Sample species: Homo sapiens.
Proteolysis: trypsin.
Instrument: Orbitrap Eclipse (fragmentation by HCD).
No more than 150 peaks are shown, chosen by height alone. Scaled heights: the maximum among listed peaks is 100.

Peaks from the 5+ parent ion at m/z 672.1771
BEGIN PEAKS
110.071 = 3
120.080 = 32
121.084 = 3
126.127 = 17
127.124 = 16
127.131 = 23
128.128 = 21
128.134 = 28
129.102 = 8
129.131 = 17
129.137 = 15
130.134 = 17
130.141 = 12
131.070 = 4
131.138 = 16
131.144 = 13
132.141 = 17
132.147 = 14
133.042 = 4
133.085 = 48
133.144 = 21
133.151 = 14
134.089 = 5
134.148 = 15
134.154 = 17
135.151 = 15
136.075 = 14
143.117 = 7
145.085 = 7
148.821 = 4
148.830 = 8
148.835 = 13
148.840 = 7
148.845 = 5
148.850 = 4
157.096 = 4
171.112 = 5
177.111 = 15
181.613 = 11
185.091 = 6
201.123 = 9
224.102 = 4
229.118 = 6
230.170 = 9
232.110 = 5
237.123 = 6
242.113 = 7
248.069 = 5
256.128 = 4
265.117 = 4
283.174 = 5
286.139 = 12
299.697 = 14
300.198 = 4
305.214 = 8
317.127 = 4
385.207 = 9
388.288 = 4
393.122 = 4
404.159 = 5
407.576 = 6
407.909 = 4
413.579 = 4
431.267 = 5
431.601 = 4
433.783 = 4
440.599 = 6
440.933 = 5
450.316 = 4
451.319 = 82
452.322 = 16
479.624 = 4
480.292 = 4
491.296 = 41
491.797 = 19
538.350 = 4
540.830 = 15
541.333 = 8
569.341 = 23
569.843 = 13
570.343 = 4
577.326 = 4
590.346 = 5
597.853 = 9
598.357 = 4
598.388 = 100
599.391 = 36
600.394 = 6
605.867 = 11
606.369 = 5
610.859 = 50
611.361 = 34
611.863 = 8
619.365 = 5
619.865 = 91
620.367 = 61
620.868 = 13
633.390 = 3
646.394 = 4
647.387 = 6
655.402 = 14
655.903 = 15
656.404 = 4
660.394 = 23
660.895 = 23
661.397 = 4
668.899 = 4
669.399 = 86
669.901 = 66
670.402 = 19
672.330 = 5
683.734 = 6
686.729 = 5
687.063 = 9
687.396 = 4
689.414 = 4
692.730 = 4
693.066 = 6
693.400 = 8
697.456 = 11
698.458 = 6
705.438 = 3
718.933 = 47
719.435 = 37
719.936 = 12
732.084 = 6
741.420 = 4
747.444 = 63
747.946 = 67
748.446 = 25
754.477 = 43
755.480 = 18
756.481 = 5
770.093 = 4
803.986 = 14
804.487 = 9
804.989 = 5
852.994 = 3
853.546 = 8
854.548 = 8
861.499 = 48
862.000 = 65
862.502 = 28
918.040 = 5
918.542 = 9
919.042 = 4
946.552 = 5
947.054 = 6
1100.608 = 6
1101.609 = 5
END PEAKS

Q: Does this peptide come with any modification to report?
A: Yes. To be listed: a TMTpro tag on the N-terminus, a TMTpro tag on K1, carbamidomethylation on C18 and a TMTpro tag on K23.

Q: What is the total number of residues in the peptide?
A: A total of 23 residues.

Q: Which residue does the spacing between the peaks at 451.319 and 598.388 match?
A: The spacing of 147.069 matches phenylalanine (F), whose residue mass is 147.068.

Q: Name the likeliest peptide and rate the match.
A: [TMTpro]-K[TMTpro]EDVGTVVGIDLGTTYSC[Carbamidomethyl]VGVFK[TMTpro], probability 0.99

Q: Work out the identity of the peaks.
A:
- y1 +K[TMTpro], 451.319
- y2 +F, 598.388
- y2++, 299.697
- y3 +V, 697.456
- y4 +G, 754.477
- y5 +V, 853.546
- y7 +SC[Carbamidomethyl], 1100.608
- b2++ +[TMTpro]-K[TMTpro]E, 433.783
- b3++ +D, 491.296
- b4++ +V, 540.830
- b5++ +G, 569.341
- b6++ +T, 619.865
- b7++ +V, 669.399
- b8++ +V, 718.933
- b9++ +G, 747.444
- b10++ +I, 803.986
- b11++ +D, 861.499
- b12++ +L, 918.040
- b13++ +G, 946.552
- b6-H2O++, 610.859
- b7-H2O++, 660.394
- internal VG-CO, 129.102
- internal GI-CO, 143.117
- internal VG, 157.096
- internal GI, 171.112
- internal TV, 201.123
- internal ID, 229.118
- internal TY-CO, 237.123
- internal SC[Carbamidomethyl], 248.069
- internal TY, 265.117
- internal GID, 286.139
- internal C[Carbamidomethyl]VG, 317.127
- internal VGID, 385.207
- internal SC[Carbamidomethyl]VG, 404.159
- Imm-F, 120.080
- Imm-C(cam), 133.042
- Imm-Y, 136.075
- intact tag, 305.214
- tag reporter, 126.127
- tag reporter, 127.124
- tag reporter, 127.131
- tag reporter, 128.128
- tag reporter, 128.134
- tag reporter, 129.131
- tag reporter, 129.137
- tag reporter, 130.134
- tag reporter, 130.141
- tag reporter, 131.138
- tag reporter, 131.144
- tag reporter, 132.141
- tag reporter, 132.147
- tag reporter, 133.144
- tag reporter, 133.151
- tag reporter, 134.148
- tag reporter, 134.154
- tag reporter, 135.151
- Imm-F iso1, 121.084
- y2++ iso1, 300.198
- y1 iso1, 452.322
- b3++ iso1, 491.797
- b4++ iso1, 541.333
- b5++ iso1, 569.843
- b5++ iso2, 570.343
- y2 iso1, 599.391
- y2 iso2, 600.394
- b6-H2O++ iso1, 611.361
- b6-H2O++ iso2, 611.863
- b6++ iso1, 620.367
- b6++ iso2, 620.868
- b7-H2O++ iso1, 660.895
- b7-H2O++ iso2, 661.397
- b7++ iso1, 669.901
- b7++ iso2, 670.402
- y3 iso1, 698.458
- b8++ iso1, 719.435
- b8++ iso2, 719.936
- b9++ iso1, 747.946
- b9++ iso2, 748.446
- y4 iso1, 755.480
- y4 iso2, 756.481
- b10++ iso1, 804.487
- b10++ iso2, 804.989
- y5 iso1, 854.548
- b11++ iso1, 862.000
- b11++ iso2, 862.502
- b12++ iso1, 918.542
- b12++ iso2, 919.042
- b13++ iso1, 947.054
- y7 iso1, 1101.609